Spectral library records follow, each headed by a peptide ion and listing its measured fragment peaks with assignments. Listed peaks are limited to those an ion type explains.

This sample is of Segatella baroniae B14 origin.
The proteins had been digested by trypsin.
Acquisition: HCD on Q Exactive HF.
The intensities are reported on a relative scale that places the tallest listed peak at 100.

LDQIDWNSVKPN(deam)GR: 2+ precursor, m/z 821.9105
158.092 2 y1-NH3
159.091 4 imm(W)
175.119 6 y1
201.123 4 a2
214.154 4 int QI-CO
215.113 2 y2-NH3
229.118 11 b2
232.140 72 y2
242.149 2 int QI
244.092 10 int DQ
302.112 3 int DW
329.183 2 a3
330.141 2 y3-NH3
339.165 5 b3-H2O
340.147 4 b3-NH3
347.167 20 y3
357.176 55 b3
415.196 2 int IDW
416.157 2 int DWN
426.206 4 y4-H2O
427.195 3 y4-NH3
442.265 4 a4
444.219 100 y4
470.263 5 b4
472.202 7 int DQID
503.189 2 int DWNS
529.771 9 y9^2
567.275 2 b5-H2O
568.261 2 b5-NH3
572.314 22 y5
585.289 11 b5
587.283 8 y10^2
643.826 7 y11^2
671.383 10 y6
698.847 6 y12-H2O^2
699.343 14 y12-NH3^2
707.856 11 y12^2
726.347 2 b13-NH3^2
740.401 2 y7-H2O
743.368 3 a6
753.360 3 b6-H2O
758.414 23 y7
765.369 7 y13^2
771.367 7 b6
812.908 4 parent-H2O^2
813.402 8 parent-NH3^2
854.450 2 y8-H2O
855.431 6 y8-NH3
872.457 31 y8
885.404 3 b7
954.428 3 b8-H2O
955.427 3 b8-H2O+i
972.444 4 b8
1040.518 2 y9-H2O
1041.516 4 y9-NH3
1053.501 3 b9-H2O
1054.495 3 b9-H2O+i
1058.536 33 y9
1071.510 4 b9
1155.550 3 y10-H2O
1156.539 7 y10-NH3
1173.561 47 y10
1269.616 3 y11-NH3
1286.649 11 y11
1296.651 2 b11
1411.681 9 b12
Confidence: 0.99

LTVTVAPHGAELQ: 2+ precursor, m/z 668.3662
101.071 13 imm(Q)
110.072 13 imm(H)
130.050 35 y1-NH3
147.076 59 y1
187.144 52 a2
197.128 67 b2-H2O
215.139 58 b2
260.160 19 y2
284.159 17 int TVT-H2O
296.196 46 b3-H2O
302.170 9 int TVT
363.175 11 int APHG
395.166 10 int HGAE
397.245 29 b4-H2O
415.254 15 b4
492.219 20 int PHGAE
605.303 33 int PHGAEL
654.319 47 y6
733.369 13 y7-H2O
734.344 8 y7-NH3
751.373 100 y7
822.410 70 y8
921.475 45 y9
1022.525 76 y10
1076.571 16 b11
1121.596 37 y11
1189.662 9 b12
Confidence: 0.99

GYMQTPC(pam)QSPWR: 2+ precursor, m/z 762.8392
136.076 14 imm(Y)
158.092 1 y1-NH3
175.119 14 y1
185.092 2 int SP
193.097 19 a2
202.118 2 int QT-CO
212.103 5 int QT-H2O
221.092 15 b2
230.114 6 int QT
244.112 2 int PC(pam)-CO
260.106 17 int MQ
267.115 1 int YM-CO
272.106 2 int PC(pam)
295.108 1 int YM
343.142 2 int MQT-H2O
352.132 5 b3
361.153 6 int MQT
400.164 2 int PC(pam)Q
441.226 2 y3-NH3
458.250 13 y3
464.212 1 y7-NH3^2
472.723 13 y7^2
480.190 2 b4
487.195 2 int PC(pam)QS
514.242 4 y8-H2O^2
523.253 3 y8^2
528.257 1 y4-NH3
545.283 12 y4
553.242 2 a5
563.228 2 b5-H2O
564.216 2 b5-NH3
578.271 4 y9-H2O^2
581.238 4 b5
643.790 1 y10-H2O^2
656.316 2 y5-NH3
673.342 6 y5
847.387 6 y6
926.427 1 y7-H2O
927.413 3 y7-NH3
944.439 100 y7
1027.477 1 y8-H2O
1028.469 1 y8-NH3
1045.487 30 y8
1155.537 4 y9-H2O
1156.521 5 y9-NH3
1173.547 12 y9
1304.588 4 y10
Confidence: 0.90